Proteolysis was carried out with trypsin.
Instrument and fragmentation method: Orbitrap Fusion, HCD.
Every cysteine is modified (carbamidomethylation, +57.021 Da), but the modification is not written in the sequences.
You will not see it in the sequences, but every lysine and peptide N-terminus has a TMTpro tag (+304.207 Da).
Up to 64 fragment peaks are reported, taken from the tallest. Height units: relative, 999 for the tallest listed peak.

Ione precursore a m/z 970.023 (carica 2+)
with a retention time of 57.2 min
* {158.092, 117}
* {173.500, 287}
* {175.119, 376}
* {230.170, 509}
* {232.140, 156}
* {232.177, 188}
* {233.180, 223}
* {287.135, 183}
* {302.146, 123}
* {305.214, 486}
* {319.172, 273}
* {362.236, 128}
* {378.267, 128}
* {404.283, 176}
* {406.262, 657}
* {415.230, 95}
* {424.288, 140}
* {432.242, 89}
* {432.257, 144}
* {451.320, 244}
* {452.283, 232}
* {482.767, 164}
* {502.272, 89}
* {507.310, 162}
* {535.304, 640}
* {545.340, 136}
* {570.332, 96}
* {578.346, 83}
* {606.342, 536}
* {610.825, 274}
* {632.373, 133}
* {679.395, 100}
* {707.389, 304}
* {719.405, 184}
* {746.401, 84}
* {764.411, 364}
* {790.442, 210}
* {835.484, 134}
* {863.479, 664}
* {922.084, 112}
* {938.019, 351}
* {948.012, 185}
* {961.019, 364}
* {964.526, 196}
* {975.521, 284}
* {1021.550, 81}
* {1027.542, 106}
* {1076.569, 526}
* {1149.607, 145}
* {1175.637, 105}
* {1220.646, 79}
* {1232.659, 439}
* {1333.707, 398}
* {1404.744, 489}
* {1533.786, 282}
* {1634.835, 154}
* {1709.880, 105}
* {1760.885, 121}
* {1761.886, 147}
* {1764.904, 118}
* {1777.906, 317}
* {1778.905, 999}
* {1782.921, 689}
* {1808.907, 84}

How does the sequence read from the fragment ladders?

Precursor record: m/z 970.023 | charge 2+ | neutral mass 1938.031 Da.

y series, C-terminal residue first, counted from water plus a proton (19.018):
y1 175.119: +156.101 = R
y2 232.140: +57.021 = G
y3 319.172: +87.032 = S
y4 432.257: +113.085 = L/I
y5 545.340: +113.083 = L/I
y6 632.373: +87.033 = S
y7 719.405: +87.032 = S
y8 790.442: +71.037 = A
y10 975.521: +185.079 = tentatively A + N, or G + Q, order unknown
y11 1076.569: +101.048 = T
y12 1175.637: +99.068 = V
y13 1232.659: +57.022 = G
y14 1333.707: +101.048 = T
y15 1404.744: +71.037 = A
y16 1533.786: +129.042 = E
End of the y ladder to MH+: 405.25 = T with the terminal +304.21

b ladder, read from the N-terminal end, beginning with a proton (1.007):
b1 406.262: +405.255 = T with the terminal +304.21
b2 535.304: +129.042 = E
b3 606.342: +71.038 = A
b4 707.389: +101.047 = T
b5 764.411: +57.022 = G
b6 863.479: +99.068 = V
b7 964.526: +101.047 = T
b8 1021.550: +57.024 = G
b9 1149.607: +128.057 = Q
b10 1220.646: +71.039 = A

The match is TEATGVTGQASSLLSGR (calculated mass 1938.034 Da). Note that the steps do not separate L from I.

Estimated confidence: 0.99
Ion assignments:
m/z 863.479: b6
m/z 406.262: b1
m/z 535.304: b2
m/z 606.342: b3
m/z 1076.569: y11
m/z 1404.744: y15
m/z 305.214: cleaved tag
m/z 1232.659: y13
m/z 1333.707: y14
m/z 175.119: y1
m/z 764.411: b5
m/z 961.019: precursor-H2O^2+
m/z 707.389: b4
m/z 975.521: y10
m/z 1533.786: y16
m/z 319.172: y3
m/z 790.442: y8
m/z 964.526: b7
m/z 719.405: y7
m/z 287.135: TGQ internal
m/z 507.310: a2
m/z 232.140: y2
m/z 1149.607: b9
m/z 432.257: y4
m/z 545.340: y5
m/z 835.484: a6
m/z 632.373: y6
m/z 378.267: a1
m/z 302.146: y3-NH3
m/z 158.092: y1-NH3
m/z 1175.637: y12
m/z 679.395: a4
m/z 415.230: y4-NH3
m/z 746.401: b5-H2O
m/z 578.346: a3
m/z 1021.550: b8
m/z 1220.646: b10